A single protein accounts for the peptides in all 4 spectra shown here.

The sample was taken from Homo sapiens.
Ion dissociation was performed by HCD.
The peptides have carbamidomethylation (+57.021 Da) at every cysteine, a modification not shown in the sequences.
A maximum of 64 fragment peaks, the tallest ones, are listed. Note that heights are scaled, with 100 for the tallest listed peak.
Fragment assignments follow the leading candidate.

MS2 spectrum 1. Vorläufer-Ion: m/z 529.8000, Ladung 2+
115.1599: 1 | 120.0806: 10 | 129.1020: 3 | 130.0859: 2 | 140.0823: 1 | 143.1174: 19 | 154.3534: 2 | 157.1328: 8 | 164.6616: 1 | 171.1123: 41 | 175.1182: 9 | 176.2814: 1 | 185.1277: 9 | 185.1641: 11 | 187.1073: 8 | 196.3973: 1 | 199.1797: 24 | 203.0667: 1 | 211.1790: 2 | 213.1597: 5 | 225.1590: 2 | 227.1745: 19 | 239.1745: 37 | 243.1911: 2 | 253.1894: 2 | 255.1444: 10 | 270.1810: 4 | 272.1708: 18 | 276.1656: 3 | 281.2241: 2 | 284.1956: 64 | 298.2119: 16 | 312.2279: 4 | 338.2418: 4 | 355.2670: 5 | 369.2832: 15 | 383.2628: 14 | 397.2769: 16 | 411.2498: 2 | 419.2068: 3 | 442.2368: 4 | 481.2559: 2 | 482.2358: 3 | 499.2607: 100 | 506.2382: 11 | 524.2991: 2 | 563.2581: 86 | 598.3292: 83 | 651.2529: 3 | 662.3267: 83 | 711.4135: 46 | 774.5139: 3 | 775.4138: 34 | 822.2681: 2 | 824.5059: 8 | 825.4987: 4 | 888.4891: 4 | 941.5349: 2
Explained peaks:
m/z 175.1182: y1 +R
m/z 272.1708: y2 +P
m/z 419.2068: y3 +M[+15.9949]
m/z 506.2382: y4 +S
m/z 563.2581: y5 +G
m/z 662.3267: y6 +V
m/z 775.4138: y7 +L
m/z 888.4891: y8 +I
m/z 171.1123: b2 +VA
m/z 284.1956: b3 +I
m/z 397.2769: b4 +L
m/z 255.1444: y2-NH3
m/z 442.2368: y4-CH4SO
m/z 499.2607: y5-CH4SO
m/z 598.3292: y6-CH4SO
m/z 711.4135: y7-CH4SO
m/z 143.1174: a2
m/z 369.2832: a4
m/z 157.1328: internal-AI-CO
m/z 185.1277: internal-AI
m/z 185.1641: internal-LV-CO
m/z 199.1797: internal-IL-CO
m/z 213.1597: internal-LV
m/z 227.1745: internal-IL
m/z 270.1810: internal-LVG
m/z 298.2119: internal-AIL
m/z 383.2628: internal-ILVG
Top candidate: VAILVGSM[+15.9949]PR
Confidence: good, 90%

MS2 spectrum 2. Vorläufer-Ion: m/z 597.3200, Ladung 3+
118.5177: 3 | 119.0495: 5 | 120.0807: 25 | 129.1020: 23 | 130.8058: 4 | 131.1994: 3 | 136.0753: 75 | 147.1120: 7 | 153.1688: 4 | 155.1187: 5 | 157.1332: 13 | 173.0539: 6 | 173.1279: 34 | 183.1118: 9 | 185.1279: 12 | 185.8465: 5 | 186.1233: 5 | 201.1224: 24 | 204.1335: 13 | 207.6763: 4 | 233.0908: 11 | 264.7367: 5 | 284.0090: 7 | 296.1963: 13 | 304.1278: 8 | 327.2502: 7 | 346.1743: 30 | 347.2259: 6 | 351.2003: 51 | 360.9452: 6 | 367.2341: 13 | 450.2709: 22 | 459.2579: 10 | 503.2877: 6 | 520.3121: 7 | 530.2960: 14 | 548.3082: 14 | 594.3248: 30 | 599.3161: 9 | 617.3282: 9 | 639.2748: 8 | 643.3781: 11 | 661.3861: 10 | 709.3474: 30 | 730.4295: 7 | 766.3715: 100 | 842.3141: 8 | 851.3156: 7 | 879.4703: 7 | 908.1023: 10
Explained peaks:
m/z 147.1120: y1 +K
m/z 204.1335: y2 +G
m/z 351.2003: y3 +F
m/z 450.2709: y4 +V
m/z 594.3248: y6 +GS
m/z 709.3474: y7 +N[+0.9840]
m/z 766.3715: y8 +G
m/z 879.4703: y9 +I
m/z 185.1279: b2 +IA
m/z 548.3082: b5 +YSL
m/z 661.3861: b6 +L
m/z 129.1020: y1-H2O
m/z 186.1233: y2-H2O
m/z 346.1743: y7-H2O(2+)
m/z 530.2960: b5-H2O
m/z 643.3781: b6-H2O
m/z 157.1332: a2
m/z 520.3121: a5
m/z 173.0539: internal-GN[+0.9840]
m/z 173.1279: internal-SL-CO
m/z 183.1118: internal-SL-H2O
m/z 201.1224: internal-SL
m/z 120.0807: imm. F
m/z 136.0753: imm. Y
Top candidate: IAYSLLYSIGN[+0.9840]GSVFGK
Confidence: good, 90%

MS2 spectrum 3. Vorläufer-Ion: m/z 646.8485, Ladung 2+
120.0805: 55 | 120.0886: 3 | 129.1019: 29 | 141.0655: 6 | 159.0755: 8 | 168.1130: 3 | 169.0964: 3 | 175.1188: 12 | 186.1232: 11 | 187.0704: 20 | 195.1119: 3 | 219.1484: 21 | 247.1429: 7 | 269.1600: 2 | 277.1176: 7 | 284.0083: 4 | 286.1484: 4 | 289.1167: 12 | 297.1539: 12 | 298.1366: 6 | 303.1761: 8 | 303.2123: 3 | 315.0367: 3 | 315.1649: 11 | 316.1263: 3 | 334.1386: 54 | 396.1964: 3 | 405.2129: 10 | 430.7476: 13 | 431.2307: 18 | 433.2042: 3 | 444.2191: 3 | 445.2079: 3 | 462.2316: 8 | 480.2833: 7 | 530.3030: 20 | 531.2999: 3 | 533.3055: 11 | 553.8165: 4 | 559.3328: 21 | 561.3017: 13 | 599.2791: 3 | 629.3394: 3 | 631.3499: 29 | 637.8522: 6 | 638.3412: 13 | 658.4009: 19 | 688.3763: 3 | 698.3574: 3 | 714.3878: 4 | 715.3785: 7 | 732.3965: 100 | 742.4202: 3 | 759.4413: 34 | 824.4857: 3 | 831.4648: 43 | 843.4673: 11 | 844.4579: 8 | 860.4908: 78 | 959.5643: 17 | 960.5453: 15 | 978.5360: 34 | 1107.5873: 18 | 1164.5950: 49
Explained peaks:
m/z 175.1188: y1 +R
m/z 303.1761: y2 +Q
m/z 431.2307: y3 +Q
m/z 530.3030: y4 +V
m/z 631.3499: y5 +T
m/z 732.3965: y6 +T
m/z 831.4648: y7 +V
m/z 978.5360: y8 +F
m/z 1164.5950: y10 +GE
m/z 186.1232: b2 +KG
m/z 315.1649: b3 +E
m/z 462.2316: b4 +F
m/z 561.3017: b5 +V
m/z 286.1484: y2-NH3
m/z 714.3878: y6-H2O
m/z 168.1130: b2-H2O
m/z 169.0964: b2-NH3
m/z 297.1539: b3-H2O
m/z 298.1366: b3-NH3
m/z 444.2191: b4-H2O
m/z 445.2079: b4-NH3
m/z 844.4579: b8-H2O
m/z 533.3055: a5
m/z 638.3412: p-NH3(2+)
m/z 159.0755: internal-GE-CO
m/z 187.0704: internal-GE
m/z 219.1484: internal-FV-CO
m/z 247.1429: internal-FV
m/z 277.1176: internal-EF
m/z 316.1263: internal-GEF-H2O
m/z 334.1386: internal-GEF
m/z 433.2042: internal-GEFV
m/z 120.0805: imm. F
Top candidate: KGEFVTTVQQR
Confidence: firm, 99%

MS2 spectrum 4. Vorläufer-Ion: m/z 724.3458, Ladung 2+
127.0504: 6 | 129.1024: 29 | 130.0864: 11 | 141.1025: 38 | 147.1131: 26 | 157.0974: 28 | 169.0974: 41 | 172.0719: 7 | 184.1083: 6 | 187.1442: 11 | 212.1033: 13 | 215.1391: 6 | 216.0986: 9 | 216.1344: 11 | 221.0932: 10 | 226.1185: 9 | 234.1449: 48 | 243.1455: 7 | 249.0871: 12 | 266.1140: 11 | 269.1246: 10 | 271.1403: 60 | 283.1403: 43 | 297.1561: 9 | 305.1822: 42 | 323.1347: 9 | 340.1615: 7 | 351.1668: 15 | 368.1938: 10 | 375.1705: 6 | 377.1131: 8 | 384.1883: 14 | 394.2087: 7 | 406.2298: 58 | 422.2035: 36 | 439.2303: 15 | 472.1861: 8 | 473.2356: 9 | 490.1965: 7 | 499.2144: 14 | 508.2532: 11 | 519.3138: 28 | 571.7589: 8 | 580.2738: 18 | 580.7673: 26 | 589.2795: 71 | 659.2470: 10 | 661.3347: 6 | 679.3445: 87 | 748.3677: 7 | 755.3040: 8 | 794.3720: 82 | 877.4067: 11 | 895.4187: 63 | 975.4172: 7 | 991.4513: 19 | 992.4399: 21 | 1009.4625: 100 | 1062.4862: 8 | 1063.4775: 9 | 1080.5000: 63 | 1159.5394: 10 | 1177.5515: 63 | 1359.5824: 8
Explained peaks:
m/z 147.1131: y1 +K
m/z 234.1449: y2 +S
m/z 305.1822: y3 +A
m/z 406.2298: y4 +T
m/z 519.3138: y5 +L
m/z 679.3445: y6 +C
m/z 794.3720: y7 +N[+0.9840]
m/z 895.4187: y8 +T
m/z 1009.4625: y9 +N
m/z 1080.5000: y10 +A
m/z 1177.5515: y11 +P
m/z 589.2795: y11(2+)
m/z 157.0974: b2 +VG
m/z 271.1403: b3 +N
m/z 368.1938: b4 +P
m/z 439.2303: b5 +A
m/z 130.0864: y1-NH3
m/z 216.1344: y2-H2O
m/z 661.3347: y6-H2O
m/z 877.4067: y8-H2O
m/z 991.4513: y9-H2O
m/z 992.4399: y9-NH3
m/z 1062.4862: y10-H2O
m/z 1063.4775: y10-NH3
m/z 1159.5394: y11-H2O
m/z 580.2738: y11-H2O(2+)
m/z 580.7673: y11-NH3(2+)
m/z 351.1668: b4-NH3
m/z 422.2035: b5-NH3
m/z 129.1024: a2
m/z 243.1455: a3
m/z 141.1025: internal-PA-CO
m/z 169.0974: internal-PA
m/z 172.0719: internal-GN
m/z 184.1083: internal-NP-CO
m/z 187.1442: internal-LT-CO
m/z 212.1033: internal-NP
m/z 215.1391: internal-LT
m/z 216.0986: internal-NT
m/z 269.1246: internal-GNP
m/z 283.1403: internal-NPA
m/z 340.1615: internal-GNPA
m/z 375.1705: internal-CLT
m/z 377.1131: internal-TN[+0.9840]C
m/z 384.1883: internal-PANT
m/z 490.1965: internal-TN[+0.9840]CL
m/z 499.2144: internal-PANTN[+0.9840]
m/z 659.2470: internal-PANTN[+0.9840]C
Top candidate: VGNPANTN[+0.9840]CLTASK
Confidence: firm, 99%

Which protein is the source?
Malate dehydrogenase, cytoplasmic (MDH1, P40925).

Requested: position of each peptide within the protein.
IAYSLLYSIGNGSVFGK (16-32), VAILVGSMPR (83-92), VGNPANTNCLTASK (129-142), KGEFVTTVQQR (220-230).

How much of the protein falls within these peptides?
They account for 52 of the protein's 334 residues (16%).